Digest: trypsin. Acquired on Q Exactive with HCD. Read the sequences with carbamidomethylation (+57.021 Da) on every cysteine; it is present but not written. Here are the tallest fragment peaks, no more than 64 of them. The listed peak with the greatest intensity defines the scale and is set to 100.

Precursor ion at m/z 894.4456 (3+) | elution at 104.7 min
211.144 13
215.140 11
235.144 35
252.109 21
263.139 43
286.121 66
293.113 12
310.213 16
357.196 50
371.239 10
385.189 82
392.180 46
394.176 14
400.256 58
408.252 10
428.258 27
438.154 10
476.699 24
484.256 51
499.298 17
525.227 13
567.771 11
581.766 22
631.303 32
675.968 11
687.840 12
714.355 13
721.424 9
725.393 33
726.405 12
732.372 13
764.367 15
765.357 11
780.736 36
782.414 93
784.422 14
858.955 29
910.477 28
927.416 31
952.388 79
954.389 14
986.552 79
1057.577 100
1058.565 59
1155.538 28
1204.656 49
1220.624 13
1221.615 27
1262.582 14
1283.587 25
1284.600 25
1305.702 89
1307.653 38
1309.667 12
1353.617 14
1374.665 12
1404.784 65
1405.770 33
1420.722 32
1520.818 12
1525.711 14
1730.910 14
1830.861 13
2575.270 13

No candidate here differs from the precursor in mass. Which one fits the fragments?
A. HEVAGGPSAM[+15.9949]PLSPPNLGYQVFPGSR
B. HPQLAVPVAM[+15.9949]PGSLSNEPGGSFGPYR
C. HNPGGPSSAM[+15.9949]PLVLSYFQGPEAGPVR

It's C: HNPGGPSSAM[+15.9949]PLVLSYFQGPEAGPVR.

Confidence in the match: 0.99
Explained peaks: 252.11 [b2], 310.21 [PLV internal], 371.24 [y3], 394.18 [b9-H2O(2+)], 428.26 [y4], 476.70 [b10(2+)], 499.30 [y5], 525.23 [b11(2+)], 581.77 [b12(2+)], 631.30 [b13(2+)], 687.84 [b14(2+)], 725.39 [y7], 782.41 [y8], 910.48 [y9], 952.39 [b10], 1220.62 [y11], 1307.65 [y12], 1374.67 [b14], 1420.72 [y13]